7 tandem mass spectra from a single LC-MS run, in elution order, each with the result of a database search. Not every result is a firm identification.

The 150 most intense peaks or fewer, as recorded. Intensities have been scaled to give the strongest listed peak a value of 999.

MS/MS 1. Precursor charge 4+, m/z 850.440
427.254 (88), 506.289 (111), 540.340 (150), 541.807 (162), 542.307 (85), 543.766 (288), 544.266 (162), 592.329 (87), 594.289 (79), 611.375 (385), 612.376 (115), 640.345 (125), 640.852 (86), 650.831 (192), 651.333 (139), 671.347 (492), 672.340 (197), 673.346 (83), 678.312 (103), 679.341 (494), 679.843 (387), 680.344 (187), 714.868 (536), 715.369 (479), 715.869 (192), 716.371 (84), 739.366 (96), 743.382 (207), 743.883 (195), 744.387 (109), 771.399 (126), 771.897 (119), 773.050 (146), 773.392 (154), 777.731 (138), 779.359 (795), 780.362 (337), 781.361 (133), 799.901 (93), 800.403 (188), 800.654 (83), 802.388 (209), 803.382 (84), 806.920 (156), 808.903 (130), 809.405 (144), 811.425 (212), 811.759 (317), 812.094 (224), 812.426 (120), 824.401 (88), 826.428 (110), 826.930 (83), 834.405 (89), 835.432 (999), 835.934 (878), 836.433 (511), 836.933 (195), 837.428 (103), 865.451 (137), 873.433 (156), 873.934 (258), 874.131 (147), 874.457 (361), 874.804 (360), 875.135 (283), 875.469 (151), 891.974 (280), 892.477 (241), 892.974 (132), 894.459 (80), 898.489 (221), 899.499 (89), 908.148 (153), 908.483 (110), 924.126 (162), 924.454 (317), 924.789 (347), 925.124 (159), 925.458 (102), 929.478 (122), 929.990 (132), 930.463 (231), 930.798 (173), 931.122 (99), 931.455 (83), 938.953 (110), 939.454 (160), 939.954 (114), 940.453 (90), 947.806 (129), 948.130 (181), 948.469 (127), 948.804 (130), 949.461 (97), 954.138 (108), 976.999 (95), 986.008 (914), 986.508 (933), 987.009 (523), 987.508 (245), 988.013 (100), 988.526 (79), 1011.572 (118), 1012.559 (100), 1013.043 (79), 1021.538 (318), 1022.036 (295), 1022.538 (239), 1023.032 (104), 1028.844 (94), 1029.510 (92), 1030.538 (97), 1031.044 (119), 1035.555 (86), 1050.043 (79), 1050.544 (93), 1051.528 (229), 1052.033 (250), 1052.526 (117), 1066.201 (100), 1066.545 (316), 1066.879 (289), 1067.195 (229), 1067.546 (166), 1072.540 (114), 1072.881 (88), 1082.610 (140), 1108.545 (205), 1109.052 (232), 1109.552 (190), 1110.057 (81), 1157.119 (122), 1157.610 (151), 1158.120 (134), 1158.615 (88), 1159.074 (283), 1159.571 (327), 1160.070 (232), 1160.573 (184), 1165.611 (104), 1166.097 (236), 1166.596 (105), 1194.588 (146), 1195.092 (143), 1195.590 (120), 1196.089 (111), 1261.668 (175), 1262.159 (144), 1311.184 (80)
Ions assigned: 835.432 y17^2, 986.508 y20^2 isotope, 986.008 y20^2, 835.934 y17^2 isotope, 779.359 y7, 714.868 y14^2, 987.009 y20^2 2nd isotope, 836.433 y17^2 2nd isotope, 679.341 y13^2, 715.369 y14^2 isotope, 679.843 y13^2 isotope, 611.375 b6, 780.362 y7 isotope, 1159.571 y23^2 isotope, 543.766 y10^2, 1159.074 y23^2, 891.974 y18^2, 1052.033 y21^2 isotope, 987.508 y20^2 3rd isotope, 892.477 y18^2 isotope, 1109.052 y22^2 isotope, 1160.070 y23^2 2nd isotope, 1051.528 y21^2, 898.489 b9, 1108.545 y22^2, 836.933 y17^2 3rd isotope, 715.869 y14^2 2nd isotope, 650.831 y12^2, 1109.552 y22^2 2nd isotope, 680.344 y13^2 2nd isotope, 1160.573 y23^2 3rd isotope, 544.266 y10^2 isotope, 806.920 y16^2, 773.392 y23^3 isotope, 540.340 b5, 773.050 y23^3, 1194.588 y24^2, 1195.092 y24^2 isotope, 1082.610 b11, 651.333 y12^2 isotope, 781.361 y7 2nd isotope, 892.974 y18^2 2nd isotope, 771.399 y15^2, 1195.590 y24^2 2nd isotope, 771.897 y15^2 isotope, 1011.572 b10, 1052.526 y21^2 2nd isotope, 612.376 b6 isotope, 1196.089 y24^2 3rd isotope, 826.428 y17-H2O^2, 678.312 y6, 949.461 y9, 739.366 y22^3, 976.999 y20-H2O^2, 899.499 b9 isotope, 427.254 b4, 716.371 y14^2 3rd isotope, 826.930 y17-H2O^2 isotope, 1110.057 y22^2 3rd isotope, 594.289 y11^2
Shortlist:
#1 IALELAGTELATNMGMLGALAGLTHAVTMDGLDK [near certain, 99%]
Calculated monoisotopic mass: 3397.7295 Da | Explained intensity: 53%

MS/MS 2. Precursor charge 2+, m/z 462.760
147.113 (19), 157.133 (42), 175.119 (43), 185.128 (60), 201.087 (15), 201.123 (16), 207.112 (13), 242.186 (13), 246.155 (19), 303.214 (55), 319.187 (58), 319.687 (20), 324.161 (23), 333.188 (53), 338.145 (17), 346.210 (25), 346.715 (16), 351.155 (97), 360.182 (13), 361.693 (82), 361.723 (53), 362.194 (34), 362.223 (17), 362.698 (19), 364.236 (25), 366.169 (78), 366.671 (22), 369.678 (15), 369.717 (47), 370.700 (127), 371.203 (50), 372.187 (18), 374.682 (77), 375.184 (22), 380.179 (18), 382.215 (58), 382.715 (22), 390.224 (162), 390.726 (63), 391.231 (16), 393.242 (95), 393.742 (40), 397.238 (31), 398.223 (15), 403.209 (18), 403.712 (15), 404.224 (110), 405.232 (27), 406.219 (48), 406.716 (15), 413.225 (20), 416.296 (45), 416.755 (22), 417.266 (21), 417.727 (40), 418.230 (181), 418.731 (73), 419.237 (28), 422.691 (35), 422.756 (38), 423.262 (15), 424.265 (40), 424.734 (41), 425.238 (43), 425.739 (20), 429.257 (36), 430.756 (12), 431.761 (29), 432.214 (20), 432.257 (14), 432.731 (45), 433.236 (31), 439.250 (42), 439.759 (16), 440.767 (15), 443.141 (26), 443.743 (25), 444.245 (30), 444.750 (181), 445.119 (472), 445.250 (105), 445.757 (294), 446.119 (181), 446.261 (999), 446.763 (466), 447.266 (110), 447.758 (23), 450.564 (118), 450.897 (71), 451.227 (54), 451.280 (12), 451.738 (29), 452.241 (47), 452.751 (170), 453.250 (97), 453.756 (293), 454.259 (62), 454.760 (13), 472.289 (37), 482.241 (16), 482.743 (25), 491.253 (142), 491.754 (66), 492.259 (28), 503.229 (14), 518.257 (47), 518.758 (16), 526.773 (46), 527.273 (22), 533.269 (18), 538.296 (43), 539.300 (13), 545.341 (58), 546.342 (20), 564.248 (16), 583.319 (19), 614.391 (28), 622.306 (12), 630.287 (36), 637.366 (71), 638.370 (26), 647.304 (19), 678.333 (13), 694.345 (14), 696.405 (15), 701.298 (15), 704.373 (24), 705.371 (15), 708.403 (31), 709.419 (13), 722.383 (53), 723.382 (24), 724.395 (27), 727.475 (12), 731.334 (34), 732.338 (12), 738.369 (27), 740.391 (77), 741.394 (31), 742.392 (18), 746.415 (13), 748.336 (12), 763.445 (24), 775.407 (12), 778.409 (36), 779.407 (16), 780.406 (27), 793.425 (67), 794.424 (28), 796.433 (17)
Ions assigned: nothing assigned
Shortlist: not identified

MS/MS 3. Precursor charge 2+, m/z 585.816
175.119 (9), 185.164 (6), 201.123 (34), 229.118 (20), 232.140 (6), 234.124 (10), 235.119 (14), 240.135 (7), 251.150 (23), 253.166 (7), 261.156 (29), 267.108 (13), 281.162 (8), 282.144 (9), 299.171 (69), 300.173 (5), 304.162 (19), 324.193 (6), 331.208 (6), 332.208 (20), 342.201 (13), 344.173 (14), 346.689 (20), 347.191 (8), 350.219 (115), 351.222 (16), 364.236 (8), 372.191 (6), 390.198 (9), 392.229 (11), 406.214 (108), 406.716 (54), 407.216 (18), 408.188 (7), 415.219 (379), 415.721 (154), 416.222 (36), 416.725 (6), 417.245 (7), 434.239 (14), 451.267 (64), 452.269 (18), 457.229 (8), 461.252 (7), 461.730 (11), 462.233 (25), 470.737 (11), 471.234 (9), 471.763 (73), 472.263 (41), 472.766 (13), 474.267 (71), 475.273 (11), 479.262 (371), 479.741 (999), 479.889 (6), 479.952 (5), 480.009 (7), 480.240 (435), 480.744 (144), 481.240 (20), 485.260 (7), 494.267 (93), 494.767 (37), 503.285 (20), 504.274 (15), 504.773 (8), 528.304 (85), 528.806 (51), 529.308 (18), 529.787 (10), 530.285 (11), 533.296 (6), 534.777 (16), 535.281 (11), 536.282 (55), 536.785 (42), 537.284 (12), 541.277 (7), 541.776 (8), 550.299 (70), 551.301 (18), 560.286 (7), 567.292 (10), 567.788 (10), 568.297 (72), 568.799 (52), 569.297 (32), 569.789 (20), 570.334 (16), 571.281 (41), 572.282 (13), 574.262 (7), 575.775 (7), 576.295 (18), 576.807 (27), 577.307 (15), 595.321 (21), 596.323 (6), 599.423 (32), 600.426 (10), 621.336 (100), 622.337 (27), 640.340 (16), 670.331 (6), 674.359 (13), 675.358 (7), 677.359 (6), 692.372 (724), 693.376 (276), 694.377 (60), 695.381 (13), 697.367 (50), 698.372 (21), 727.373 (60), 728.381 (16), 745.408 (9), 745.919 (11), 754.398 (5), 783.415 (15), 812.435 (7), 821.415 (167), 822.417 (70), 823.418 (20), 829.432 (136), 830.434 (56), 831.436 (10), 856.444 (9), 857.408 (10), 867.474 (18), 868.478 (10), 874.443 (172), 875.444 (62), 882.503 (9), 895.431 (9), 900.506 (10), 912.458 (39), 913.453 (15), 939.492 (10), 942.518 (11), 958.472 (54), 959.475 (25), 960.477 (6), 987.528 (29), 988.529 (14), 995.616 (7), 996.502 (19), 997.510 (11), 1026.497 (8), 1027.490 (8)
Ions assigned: 479.741 y8^2, 692.372 y6, 479.262 b4, 693.376 y6 isotope, 821.415 y7, 350.219 b3, 621.336 y5, 474.267 y4, 822.417 y7 isotope, 550.299 b5, 451.267 a4, 694.377 y6 2nd isotope, 536.282 y9^2, 958.472 y8, 697.367 b6, 536.785 y9^2 isotope, 622.337 y5 isotope, 576.807 prec-H2O^2, 959.475 y8 isotope, 251.150 int. LH, 698.372 b6 isotope, 332.208 b3-H2O, 823.418 y7 2nd isotope, 346.689 y6^2, 304.162 y2, 452.269 a4 isotope, 551.301 b5 isotope, 867.474 b8, 351.222 b3 isotope, 577.307 prec-H2O^2 isotope, 434.239 b8^2, 267.108 int. HE, 695.381 y6 3rd isotope, 674.359 y6-H2O, 537.284 y9^2 2nd isotope, 475.273 y4 isotope, 470.737 y8-H2O^2, 868.478 b8 isotope, 471.234 y8-H2O^2 isotope, 175.119 y1, 347.191 y6^2 isotope, 417.245 y3, 461.252 b4-H2O, 675.358 y6-H2O isotope, 185.164 a2, 960.477 y8 2nd isotope
Shortlist:
#1 VLHEAFGIER [near certain, 98%]
Calculated monoisotopic mass: 1169.6193 Da | Explained intensity: 52%

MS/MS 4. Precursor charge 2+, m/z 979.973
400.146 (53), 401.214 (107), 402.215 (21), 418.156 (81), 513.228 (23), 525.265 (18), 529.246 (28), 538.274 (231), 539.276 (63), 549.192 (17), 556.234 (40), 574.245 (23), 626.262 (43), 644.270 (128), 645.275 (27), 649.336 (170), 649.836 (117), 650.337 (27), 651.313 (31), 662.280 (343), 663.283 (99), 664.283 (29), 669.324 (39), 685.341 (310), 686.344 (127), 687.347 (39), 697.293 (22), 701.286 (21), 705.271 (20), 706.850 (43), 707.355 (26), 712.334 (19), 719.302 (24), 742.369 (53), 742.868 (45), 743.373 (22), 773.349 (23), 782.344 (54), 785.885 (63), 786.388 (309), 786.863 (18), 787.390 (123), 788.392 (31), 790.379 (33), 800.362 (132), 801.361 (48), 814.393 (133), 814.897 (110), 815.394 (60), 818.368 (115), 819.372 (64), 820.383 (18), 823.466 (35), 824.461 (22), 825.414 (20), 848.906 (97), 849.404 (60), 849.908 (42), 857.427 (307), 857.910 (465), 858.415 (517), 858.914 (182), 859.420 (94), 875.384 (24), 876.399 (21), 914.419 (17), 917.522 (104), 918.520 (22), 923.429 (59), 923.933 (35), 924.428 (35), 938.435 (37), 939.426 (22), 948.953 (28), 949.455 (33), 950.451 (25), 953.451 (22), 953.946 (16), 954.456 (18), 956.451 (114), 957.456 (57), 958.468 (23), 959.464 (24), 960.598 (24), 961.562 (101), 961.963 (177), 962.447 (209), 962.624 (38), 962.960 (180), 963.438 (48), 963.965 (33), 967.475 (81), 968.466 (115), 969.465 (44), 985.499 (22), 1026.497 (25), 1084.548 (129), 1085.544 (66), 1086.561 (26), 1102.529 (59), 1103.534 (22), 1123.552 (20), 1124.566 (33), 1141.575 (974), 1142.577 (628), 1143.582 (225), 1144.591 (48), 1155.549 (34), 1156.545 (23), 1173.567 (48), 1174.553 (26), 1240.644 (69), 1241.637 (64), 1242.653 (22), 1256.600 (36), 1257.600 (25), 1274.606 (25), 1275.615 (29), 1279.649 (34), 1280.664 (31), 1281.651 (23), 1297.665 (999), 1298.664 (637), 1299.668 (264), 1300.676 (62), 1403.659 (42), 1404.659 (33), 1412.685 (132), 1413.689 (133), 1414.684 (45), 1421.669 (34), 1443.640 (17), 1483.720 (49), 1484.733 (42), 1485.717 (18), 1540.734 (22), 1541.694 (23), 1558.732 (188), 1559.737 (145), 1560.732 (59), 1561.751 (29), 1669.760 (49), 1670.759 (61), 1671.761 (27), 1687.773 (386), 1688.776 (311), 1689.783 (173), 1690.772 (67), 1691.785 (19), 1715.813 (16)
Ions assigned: 1297.665 y12, 1141.575 y10, 1298.664 y12 isotope, 1142.577 y10 isotope, 858.415 y17^2 isotope, 857.910 y17^2, 1687.773 b17, 662.280 b7, 1688.776 b17 isotope, 685.341 y5, 786.388 y6, 857.427 y7, 1299.668 y12 2nd isotope, 538.274 y4, 1143.582 y10 2nd isotope, 1558.732 b16, 858.914 y17^2 2nd isotope, 1689.783 b17 2nd isotope, 649.336 y12^2, 1559.737 b16 isotope, 1413.689 y13 isotope, 814.393 y16^2, 1412.685 y13, 800.362 b9-H2O, 1084.548 y9, 644.270 b7-H2O, 686.344 y5 isotope, 787.390 y6 isotope, 649.836 y12^2 isotope, 968.466 y8-NH3, 818.368 b9, 956.451 b11-H2O, 814.897 y16^2 isotope, 401.214 y3, 663.283 b7 isotope, 848.906 y17-H2O^2, 859.420 y17^2 3rd isotope, 967.475 y8-H2O, 1240.644 y11, 1085.544 y9 isotope, 1241.637 y11 isotope, 819.372 b9 isotope, 539.276 y4 isotope, 785.885 y15^2, 1300.676 y12 3rd isotope, 1670.759 b17-NH3, 815.394 y16^2 2nd isotope, 849.404 y17-H2O^2 isotope, 923.429 y18^2, 1102.529 b12, 1560.732 b16 2nd isotope, 957.456 b11-H2O isotope, 742.369 y14^2, 1669.760 b17-H2O, 1483.720 y14, 801.361 b9-H2O isotope, 1173.567 b13, 1144.591 y10 3rd isotope, 742.868 y14^2 isotope, 1414.684 y13 2nd isotope, 969.465 y8-NH3 isotope, 706.850 y13^2, 849.908 y17-H2O^2 2nd isotope, 1403.659 b15-H2O, 1484.733 y14 isotope, 687.347 y5 2nd isotope, 1256.600 b14-H2O, 923.933 y18^2 isotope, 924.428 y18^2 2nd isotope, 1421.669 b15, 1279.649 y12-H2O, 1155.549 b13-H2O, 790.379 a9, 1404.659 b15-H2O isotope, 788.392 y6 2nd isotope, 664.283 b7 2nd isotope, 1275.615 b14 isotope, 529.246 b6-H2O, 650.337 y12^2 2nd isotope, 645.275 b7-H2O isotope, 1671.761 b17-NH3 isotope, 707.355 y13^2 isotope, 1257.600 b14-H2O isotope, 1274.606 b14, 719.302 b8, 875.384 b10, 1541.694 b16-NH3, 1156.545 b13-H2O isotope, 1540.734 b16-H2O, 743.373 y14^2 2nd isotope, 1103.534 b12 isotope, 701.286 b8-H2O, 402.215 y3 isotope, 1123.552 y10-H2O, 820.383 b9 2nd isotope, 914.419 y18-H2O^2
Shortlist:
#1 LMSGSADGVGVQATFHEPR [near certain, 99%]
Calculated monoisotopic mass: 1957.9316 Da | Explained intensity: 85%

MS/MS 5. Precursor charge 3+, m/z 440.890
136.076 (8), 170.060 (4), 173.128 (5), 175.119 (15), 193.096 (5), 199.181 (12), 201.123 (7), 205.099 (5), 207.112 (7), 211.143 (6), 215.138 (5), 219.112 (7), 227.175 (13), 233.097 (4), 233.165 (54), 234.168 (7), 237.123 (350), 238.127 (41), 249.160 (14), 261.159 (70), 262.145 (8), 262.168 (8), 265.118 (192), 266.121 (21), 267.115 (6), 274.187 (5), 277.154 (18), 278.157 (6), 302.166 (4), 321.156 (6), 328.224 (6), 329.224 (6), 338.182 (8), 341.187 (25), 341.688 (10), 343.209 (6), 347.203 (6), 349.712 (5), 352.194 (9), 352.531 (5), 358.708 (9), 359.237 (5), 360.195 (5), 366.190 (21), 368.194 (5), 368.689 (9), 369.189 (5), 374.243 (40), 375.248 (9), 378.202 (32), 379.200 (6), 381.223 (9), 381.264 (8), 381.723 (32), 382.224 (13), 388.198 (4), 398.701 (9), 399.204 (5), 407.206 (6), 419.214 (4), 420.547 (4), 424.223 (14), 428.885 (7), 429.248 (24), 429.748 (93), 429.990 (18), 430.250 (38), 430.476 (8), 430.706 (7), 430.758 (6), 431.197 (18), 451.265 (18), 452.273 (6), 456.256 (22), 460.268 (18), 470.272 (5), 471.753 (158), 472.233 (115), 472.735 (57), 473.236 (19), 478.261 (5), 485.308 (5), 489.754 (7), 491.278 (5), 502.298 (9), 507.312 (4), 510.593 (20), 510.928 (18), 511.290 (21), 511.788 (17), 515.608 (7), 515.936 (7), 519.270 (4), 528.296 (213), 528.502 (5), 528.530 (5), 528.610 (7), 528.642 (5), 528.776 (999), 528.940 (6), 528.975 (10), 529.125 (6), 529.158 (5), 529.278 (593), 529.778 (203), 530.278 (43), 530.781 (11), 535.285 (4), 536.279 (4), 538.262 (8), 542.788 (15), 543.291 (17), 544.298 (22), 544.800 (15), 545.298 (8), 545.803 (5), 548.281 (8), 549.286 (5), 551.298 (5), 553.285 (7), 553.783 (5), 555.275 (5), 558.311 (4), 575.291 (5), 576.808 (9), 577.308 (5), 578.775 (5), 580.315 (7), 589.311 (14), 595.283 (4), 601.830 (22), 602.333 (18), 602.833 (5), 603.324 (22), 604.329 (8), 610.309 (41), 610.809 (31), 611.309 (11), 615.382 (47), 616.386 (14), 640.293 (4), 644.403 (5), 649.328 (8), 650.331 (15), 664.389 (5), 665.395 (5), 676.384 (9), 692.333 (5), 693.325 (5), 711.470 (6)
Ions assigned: 528.776 y9^2, 237.123 a2, 265.118 b2, 472.233 y8^2, 261.159 int. LF, 472.735 y8^2 isotope, 233.165 int. LF-CO, 610.309 y10^2, 238.127 a2 isotope, 378.202 b3, 610.809 y10^2 isotope, 341.187 y6^2, 266.121 b2 isotope, 473.236 y8^2 2nd isotope, 277.154 int. YL, 424.223 int. YLF, 249.160 int. YL-CO, 611.309 y10^2 2nd isotope, 341.688 y6^2 isotope, 398.701 y7^2, 136.076 Y immonium, 234.168 int. LF-CO isotope, 407.206 y10^3, 343.209 y3-NH3, 278.157 int. YL isotope, 578.775 b10-H2O^2, 693.325 b6-H2O, 360.195 b3-H2O, 399.204 y7^2 isotope, 640.293 b5
Shortlist:
#1 TYLFDAYSGRK [likely, 65%]

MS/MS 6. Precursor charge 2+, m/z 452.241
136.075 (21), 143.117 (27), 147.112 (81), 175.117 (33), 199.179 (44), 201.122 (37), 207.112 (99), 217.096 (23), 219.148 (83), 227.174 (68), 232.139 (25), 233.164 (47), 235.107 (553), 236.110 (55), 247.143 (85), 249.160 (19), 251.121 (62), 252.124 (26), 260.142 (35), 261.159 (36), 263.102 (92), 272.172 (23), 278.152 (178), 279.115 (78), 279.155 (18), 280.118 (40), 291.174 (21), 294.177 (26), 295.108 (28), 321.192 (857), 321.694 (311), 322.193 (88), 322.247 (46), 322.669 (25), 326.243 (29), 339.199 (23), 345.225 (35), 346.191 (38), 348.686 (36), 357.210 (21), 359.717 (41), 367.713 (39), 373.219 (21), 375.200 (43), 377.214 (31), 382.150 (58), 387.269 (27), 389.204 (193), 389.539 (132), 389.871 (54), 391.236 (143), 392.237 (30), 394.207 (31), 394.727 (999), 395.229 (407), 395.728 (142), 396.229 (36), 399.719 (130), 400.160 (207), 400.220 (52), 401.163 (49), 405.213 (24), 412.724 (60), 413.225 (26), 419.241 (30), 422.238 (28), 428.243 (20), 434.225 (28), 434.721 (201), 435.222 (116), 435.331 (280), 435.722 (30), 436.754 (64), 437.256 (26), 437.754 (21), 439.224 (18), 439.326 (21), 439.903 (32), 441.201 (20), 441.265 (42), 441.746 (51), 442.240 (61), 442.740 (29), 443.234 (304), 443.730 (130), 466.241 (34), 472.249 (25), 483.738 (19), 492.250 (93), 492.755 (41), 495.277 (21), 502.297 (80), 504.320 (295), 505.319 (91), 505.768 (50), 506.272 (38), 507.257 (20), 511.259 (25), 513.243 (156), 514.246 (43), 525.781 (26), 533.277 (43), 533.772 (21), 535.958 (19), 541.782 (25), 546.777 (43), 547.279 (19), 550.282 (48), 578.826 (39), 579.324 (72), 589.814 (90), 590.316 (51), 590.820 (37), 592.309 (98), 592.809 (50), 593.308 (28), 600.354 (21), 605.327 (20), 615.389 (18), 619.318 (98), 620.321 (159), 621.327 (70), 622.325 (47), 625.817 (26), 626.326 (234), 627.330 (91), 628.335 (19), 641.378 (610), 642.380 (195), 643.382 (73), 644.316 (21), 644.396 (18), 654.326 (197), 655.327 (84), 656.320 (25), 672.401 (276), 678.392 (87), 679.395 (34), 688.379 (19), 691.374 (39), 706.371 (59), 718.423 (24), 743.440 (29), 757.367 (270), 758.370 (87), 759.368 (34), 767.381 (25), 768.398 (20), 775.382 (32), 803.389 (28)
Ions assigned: 394.727 y6^2, 321.192 y5^2, 641.378 y5, 235.107 a2, 395.229 y6^2 isotope, 321.694 y5^2 isotope, 443.234 prec-H2O^2, 504.320 y4, 757.367 b6, 626.326 b5, 400.160 b3, 642.380 y5 isotope, 278.152 y2, 513.243 b4, 391.236 y3, 395.728 y6^2 2nd isotope, 443.730 prec-NH3^2, 263.102 b2, 505.319 y4 isotope, 627.330 b5 isotope, 322.193 y5^2 2nd isotope, 758.370 b6 isotope, 147.112 y1, 643.382 y5 2nd isotope, 227.174 int. LI, 382.150 b3-H2O, 236.110 a2 isotope, 401.163 b3 isotope, 199.179 int. LI-CO, 514.246 b4 isotope, 396.229 y6^2 3rd isotope, 260.142 y2-H2O, 759.368 b6 2nd isotope, 392.237 y3 isotope, 628.335 b5 2nd isotope, 279.155 y2 isotope
Shortlist:
#1 DFHLIMK [very likely, 90%]
Calculated monoisotopic mass: 902.4684 Da | Explained intensity: 55%

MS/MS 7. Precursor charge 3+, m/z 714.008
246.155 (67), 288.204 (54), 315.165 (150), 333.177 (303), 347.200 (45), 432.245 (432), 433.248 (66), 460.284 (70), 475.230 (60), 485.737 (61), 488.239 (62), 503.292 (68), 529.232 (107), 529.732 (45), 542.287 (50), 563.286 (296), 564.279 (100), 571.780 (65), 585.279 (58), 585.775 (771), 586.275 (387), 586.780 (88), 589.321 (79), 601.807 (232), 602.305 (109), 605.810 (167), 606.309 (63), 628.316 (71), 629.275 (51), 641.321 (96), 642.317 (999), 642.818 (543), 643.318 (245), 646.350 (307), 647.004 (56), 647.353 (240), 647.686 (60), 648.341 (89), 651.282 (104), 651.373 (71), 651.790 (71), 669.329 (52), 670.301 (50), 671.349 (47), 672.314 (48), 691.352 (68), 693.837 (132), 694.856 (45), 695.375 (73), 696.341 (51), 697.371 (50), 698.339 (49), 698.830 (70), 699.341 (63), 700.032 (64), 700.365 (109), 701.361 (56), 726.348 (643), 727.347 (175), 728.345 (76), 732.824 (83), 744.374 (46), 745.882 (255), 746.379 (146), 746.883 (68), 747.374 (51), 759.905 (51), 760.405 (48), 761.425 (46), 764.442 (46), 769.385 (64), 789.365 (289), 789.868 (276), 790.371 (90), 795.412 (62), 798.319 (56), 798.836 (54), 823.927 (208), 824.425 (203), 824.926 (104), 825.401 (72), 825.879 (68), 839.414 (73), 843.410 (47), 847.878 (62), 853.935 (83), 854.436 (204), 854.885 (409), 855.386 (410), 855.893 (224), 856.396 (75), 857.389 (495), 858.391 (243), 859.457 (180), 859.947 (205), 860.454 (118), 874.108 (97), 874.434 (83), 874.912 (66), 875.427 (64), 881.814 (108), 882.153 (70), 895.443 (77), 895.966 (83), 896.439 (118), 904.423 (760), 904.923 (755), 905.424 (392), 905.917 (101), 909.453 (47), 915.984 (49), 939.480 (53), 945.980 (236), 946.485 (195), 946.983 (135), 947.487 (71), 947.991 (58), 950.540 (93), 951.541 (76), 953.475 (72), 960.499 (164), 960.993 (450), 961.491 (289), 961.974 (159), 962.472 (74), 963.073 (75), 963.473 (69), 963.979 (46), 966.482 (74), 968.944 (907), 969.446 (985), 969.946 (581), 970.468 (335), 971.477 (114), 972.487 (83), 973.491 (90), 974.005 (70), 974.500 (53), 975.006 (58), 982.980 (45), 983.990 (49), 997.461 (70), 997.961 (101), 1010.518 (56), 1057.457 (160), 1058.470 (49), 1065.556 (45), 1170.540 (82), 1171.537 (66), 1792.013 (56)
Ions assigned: nothing assigned
Shortlist: not identified

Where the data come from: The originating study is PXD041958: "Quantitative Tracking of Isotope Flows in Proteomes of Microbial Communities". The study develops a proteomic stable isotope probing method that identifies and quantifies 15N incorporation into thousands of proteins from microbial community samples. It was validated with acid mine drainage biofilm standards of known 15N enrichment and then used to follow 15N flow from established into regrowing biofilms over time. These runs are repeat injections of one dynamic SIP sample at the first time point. Sample conditions: organism: acid mine drainage microbial community; material: biofilm; time: time point 0; setting: laboratory bioreactor, 40 °C, aerobic. The enzyme used for digestion was trypsin. Tandem mass spectra were obtained on LTQ Orbitrap Velos by means of CID fragmentation.